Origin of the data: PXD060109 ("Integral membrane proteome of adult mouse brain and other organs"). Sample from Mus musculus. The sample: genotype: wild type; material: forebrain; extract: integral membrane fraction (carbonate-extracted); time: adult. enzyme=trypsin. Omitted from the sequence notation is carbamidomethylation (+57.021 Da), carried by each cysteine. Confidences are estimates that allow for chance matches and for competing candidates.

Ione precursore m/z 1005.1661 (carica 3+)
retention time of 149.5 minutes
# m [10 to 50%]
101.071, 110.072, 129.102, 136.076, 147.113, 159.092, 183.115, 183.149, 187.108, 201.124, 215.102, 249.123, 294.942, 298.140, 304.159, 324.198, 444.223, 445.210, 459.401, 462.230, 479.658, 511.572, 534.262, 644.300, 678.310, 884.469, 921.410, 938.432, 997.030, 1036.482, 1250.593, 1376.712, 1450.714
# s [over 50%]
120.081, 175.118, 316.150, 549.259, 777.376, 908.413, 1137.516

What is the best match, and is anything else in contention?
DVTFAQEFINLDGISLLTQMVESGTER
Estimated confidence: very high, 99%

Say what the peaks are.
  101.071 immonium Q
  120.081 immonium F
  175.118 y1
  183.115 internal-VT-H2O
  187.108 a2
  201.124 internal-VT
  215.102 b2
  249.123 internal-TF
  298.140 b3-H2O
  304.159 y2
  316.150 b3
  444.223 y4-H2O
  445.210 b4-H2O
  462.230 y4
  534.262 b5
  549.259 y5
  644.300 b6-H2O
  678.310 y6
  777.376 y7
  908.413 y8
  921.410 b8-NH3
  938.432 b8
  1036.482 y9
  1137.516 y10
  1250.593 y11
  1450.714 b13

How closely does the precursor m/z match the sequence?
Calc. m/z 1005.1656, error +0.5 ppm.

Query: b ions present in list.
b2, b3, b5, b8 and b13.

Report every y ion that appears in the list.
y1, y2, y4, y5, y6, y7, y8, y9, y10 and y11.